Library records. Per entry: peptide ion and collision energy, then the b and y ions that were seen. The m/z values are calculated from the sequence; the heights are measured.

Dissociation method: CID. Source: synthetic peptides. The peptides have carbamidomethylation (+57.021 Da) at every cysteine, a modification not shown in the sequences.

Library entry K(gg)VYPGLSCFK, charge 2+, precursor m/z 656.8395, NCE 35
mz:294.181; I:1; assignment:y2 | mz:342.214; I:18; assignment:b2 | mz:430.237; I:1; assignment:b7^2 | mz:454.212; I:2; assignment:y3 | mz:505.277; I:59; assignment:b3 |
mz:541.244; I:8; assignment:y4 | mz:602.330; I:1; assignment:b4 | mz:711.349; I:4; assignment:y6 | mz:772.435; I:5; assignment:b6 | mz:808.402; I:100; assignment:y7 |
mz:859.467; I:2; assignment:b7 | mz:971.466; I:72; assignment:y8 | mz:1019.498; I:1; assignment:b8 | mz:1070.534; I:3; assignment:y9 | mz:1166.566; I:2; assignment:b9

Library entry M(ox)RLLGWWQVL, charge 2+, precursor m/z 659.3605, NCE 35
mz:231.170; I:2; assignment:y2 | mz:359.229; I:4; assignment:y3 | mz:387.210; I:1; assignment:b6^2 | mz:417.228; I:2; assignment:b3 | mz:480.250; I:1; assignment:b7^2 |
mz:530.312; I:16; assignment:b4 | mz:544.279; I:39; assignment:b8^2 | mz:545.308; I:12; assignment:y4 | mz:587.333; I:2; assignment:b5 | mz:593.813; I:100; assignment:b9^2 |
mz:773.413; I:16; assignment:b6 | mz:788.409; I:2; assignment:y6 | mz:901.493; I:2; assignment:y7 | mz:959.492; I:9; assignment:b7 | mz:1014.577; I:1; assignment:y8 |
mz:1087.551; I:13; assignment:b8 | mz:1186.619; I:2; assignment:b9

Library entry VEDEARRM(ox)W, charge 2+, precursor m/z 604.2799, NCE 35
mz:368.190; I:20; assignment:y5^2 | mz:432.711; I:100; assignment:y6^2 | mz:490.224; I:100; assignment:y7^2 | mz:502.235; I:40; assignment:b8^2

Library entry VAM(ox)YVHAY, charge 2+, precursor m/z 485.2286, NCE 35
mz:171.113; I:19; assignment:b2 | mz:182.081; I:8; assignment:y1 | mz:253.118; I:8; assignment:y2 | mz:318.148; I:12; assignment:b3 | mz:359.173; I:10; assignment:b6^2 |
mz:390.177; I:37; assignment:y3 | mz:394.692; I:17; assignment:b7^2 | mz:400.176; I:83; assignment:y6^2 | mz:435.694; I:39; assignment:y7^2 | mz:489.246; I:2; assignment:y4 |
mz:580.280; I:16; assignment:b5 | mz:652.309; I:61; assignment:y5 | mz:717.339; I:13; assignment:b6 | mz:788.376; I:9; assignment:b7 | mz:799.344; I:100; assignment:y6 |
mz:870.381; I:26; assignment:y7

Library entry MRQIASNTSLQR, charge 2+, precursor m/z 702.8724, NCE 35
mz:288.149; I:29; assignment:b2 | mz:303.178; I:8; assignment:y2 | mz:401.205; I:2; assignment:b7^2 | mz:416.262; I:21; assignment:y3 | mz:438.730; I:2; assignment:y8^2 |
mz:451.729; I:4; assignment:b8^2 | mz:495.272; I:5; assignment:y9^2 | mz:503.294; I:15; assignment:y4 | mz:529.292; I:17; assignment:b4 | mz:551.787; I:4; assignment:b10^2 |
mz:559.302; I:2; assignment:y10^2 | mz:600.329; I:25; assignment:b5 | mz:604.341; I:20; assignment:y5 | mz:615.817; I:6; assignment:b11^2 | mz:637.352; I:18; assignment:y11^2 |
mz:687.361; I:27; assignment:b6 | mz:718.384; I:19; assignment:y6 | mz:801.404; I:17; assignment:b7 | mz:805.416; I:67; assignment:y7 | mz:876.453; I:100; assignment:y8 |
mz:902.451; I:13; assignment:b8 | mz:989.483; I:73; assignment:b9 | mz:1102.567; I:36; assignment:b10 | mz:1117.596; I:80; assignment:y10 | mz:1230.626; I:50; assignment:b11

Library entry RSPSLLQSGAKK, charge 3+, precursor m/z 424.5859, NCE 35
mz:147.113; I:4; assignment:y1 | mz:171.100; I:3; assignment:b3^2 | mz:214.616; I:2; assignment:b4^2 | mz:244.140; I:1; assignment:b2 | mz:245.653; I:4; assignment:y5^2 |
mz:271.158; I:2; assignment:b5^2 | mz:275.208; I:2; assignment:y2 | mz:309.682; I:6; assignment:y6^2 | mz:327.700; I:14; assignment:b6^2 | mz:346.245; I:2; assignment:y3 |
mz:366.224; I:10; assignment:y7^2 | mz:391.730; I:5; assignment:b7^2 | mz:403.266; I:21; assignment:y4 | mz:428.225; I:6; assignment:b4 | mz:435.246; I:4; assignment:b8^2 |
mz:490.298; I:54; assignment:y5 | mz:499.275; I:1; assignment:b10^2 | mz:514.809; I:2; assignment:y10^2 | mz:541.309; I:100; assignment:b5 | mz:558.325; I:1; assignment:y11^2 |
mz:563.322; I:5; assignment:b11^2 | mz:618.357; I:33; assignment:y6 | mz:654.393; I:26; assignment:b6 | mz:731.441; I:6; assignment:y7 | mz:782.452; I:3; assignment:b7 |
mz:997.543; I:3; assignment:b10

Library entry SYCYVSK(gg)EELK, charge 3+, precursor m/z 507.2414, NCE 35
mz:147.113; I:1; assignment:y1 | mz:251.103; I:12; assignment:b2 | mz:260.197; I:8; assignment:y2 | mz:380.714; I:5; assignment:y5^2 | mz:389.239; I:2; assignment:y3 |
mz:411.133; I:4; assignment:b3 | mz:424.230; I:26; assignment:y6^2 | mz:473.764; I:6; assignment:y7^2 | mz:518.282; I:7; assignment:y4 | mz:555.295; I:8; assignment:y8^2 |
mz:566.242; I:1; assignment:b8^2 | mz:574.197; I:4; assignment:b4 | mz:630.764; I:4; assignment:b9^2 | mz:635.311; I:100; assignment:y9^2 | mz:673.265; I:6; assignment:b5 |
mz:687.306; I:3; assignment:b10^2 | mz:716.842; I:8; assignment:y10^2 | mz:760.420; I:3; assignment:y5 | mz:847.452; I:9; assignment:y6 | mz:946.520; I:3; assignment:y7